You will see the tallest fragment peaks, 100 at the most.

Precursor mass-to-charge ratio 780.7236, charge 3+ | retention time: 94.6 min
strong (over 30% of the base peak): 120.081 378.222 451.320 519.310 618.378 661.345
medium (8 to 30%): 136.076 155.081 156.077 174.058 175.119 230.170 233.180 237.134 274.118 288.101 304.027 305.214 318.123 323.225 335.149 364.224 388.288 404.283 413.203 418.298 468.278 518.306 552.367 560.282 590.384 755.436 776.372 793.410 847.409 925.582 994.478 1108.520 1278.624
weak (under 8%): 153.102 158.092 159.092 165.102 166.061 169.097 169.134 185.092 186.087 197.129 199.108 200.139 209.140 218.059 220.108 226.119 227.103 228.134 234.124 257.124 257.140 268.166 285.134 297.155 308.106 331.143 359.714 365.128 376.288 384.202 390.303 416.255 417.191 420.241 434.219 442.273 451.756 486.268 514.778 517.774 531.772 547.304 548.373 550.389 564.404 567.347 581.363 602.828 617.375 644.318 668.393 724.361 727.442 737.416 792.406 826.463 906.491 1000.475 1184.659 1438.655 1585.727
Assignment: (tmtpro)-VDVHFC(cam)GINFADNLVC(cam)R (almost certain)
Formula: C96[13C]7H159N27[15N]2O29S2; Theoretical neutral mass: 2339.1475 Da; Explained intensity: 57%; Bonds covered: 16 of 16; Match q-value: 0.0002; Residues whose order the peaks leave open: none
Peak assignments: 120.08 [imm(F)], 158.09 [y1-NH3], 175.12 [y1], 200.14 [internal-IN-CO], 209.14 [internal-VH-CO], 218.06 [internal-C(cam)G], 228.13 [internal-IN], 237.13 [internal-VH], 257.14 [internal-HF-CO], 285.13 [internal-HF], 305.21 [intact tag], 308.11 [internal-FC(cam)], 318.12 [y2-NH3], 331.14 [internal-C(cam)GI], 335.15 [y2], 365.13 [internal-FC(cam)G], 376.29 [a1], 378.22 [b4^2], 384.20 [internal-VHF], 404.28 [b1], 417.19 [y3-NH3], 434.22 [y3], 451.76 [b5^2], 519.31 [b2], 531.77 [b6^2], 547.30 [y4], 560.28 [b7^2], 590.38 [a3], 618.38 [b3], 644.32 [y5-NH3], 661.35 [y5], 727.44 [a4], 755.44 [b4], 776.37 [y6], 847.41 [y7], 994.48 [y8], 1108.52 [y9], 1278.62 [y11], 1438.66 [y12], 1585.73 [y13]

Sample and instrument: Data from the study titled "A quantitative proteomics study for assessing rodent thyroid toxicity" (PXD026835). The specimen is from Rattus norvegicus. Recorded for this sample: strain: Wistar (RjHan:WI), male; material: liver; fraction: 1. Protease: trypsin. Fragment spectra were generated by HCD and measured on Q Exactive HF.